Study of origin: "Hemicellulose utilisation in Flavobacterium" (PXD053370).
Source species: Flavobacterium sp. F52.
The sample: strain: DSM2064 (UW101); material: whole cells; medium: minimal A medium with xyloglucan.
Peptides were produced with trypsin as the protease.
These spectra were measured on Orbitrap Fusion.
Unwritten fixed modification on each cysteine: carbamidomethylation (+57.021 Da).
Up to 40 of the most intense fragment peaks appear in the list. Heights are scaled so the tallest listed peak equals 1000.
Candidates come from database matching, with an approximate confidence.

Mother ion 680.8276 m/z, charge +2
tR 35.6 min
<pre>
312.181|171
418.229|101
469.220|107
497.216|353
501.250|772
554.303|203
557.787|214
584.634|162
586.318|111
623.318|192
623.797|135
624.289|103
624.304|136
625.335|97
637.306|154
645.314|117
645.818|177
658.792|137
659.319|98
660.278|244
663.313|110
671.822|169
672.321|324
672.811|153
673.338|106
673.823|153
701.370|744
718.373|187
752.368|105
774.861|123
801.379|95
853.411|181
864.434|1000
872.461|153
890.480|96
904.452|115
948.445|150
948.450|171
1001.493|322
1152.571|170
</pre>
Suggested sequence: DMIHYFIEHR
Confidence: 99%
Chemical formula: C62H89N17O16S
Precursor error: +0.9 ppm
Backbone bonds with an ion: 5 of 9
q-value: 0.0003
Explained peaks: 554.303 = y4, 701.370 = y5, 864.434 = y6, 1001.493 = y7, 501.250 = y7(2+), 557.787 = y8(2+), 497.216 = b4, 660.278 = b5, 469.220 = a4, 671.822 = parent-H2O(2+)
Likely co-fragmented peptide: AHFTWATQVGDK (2+), giving 418.229 = y4, 718.373 = y7, 904.452 = y8, 1152.571 = y10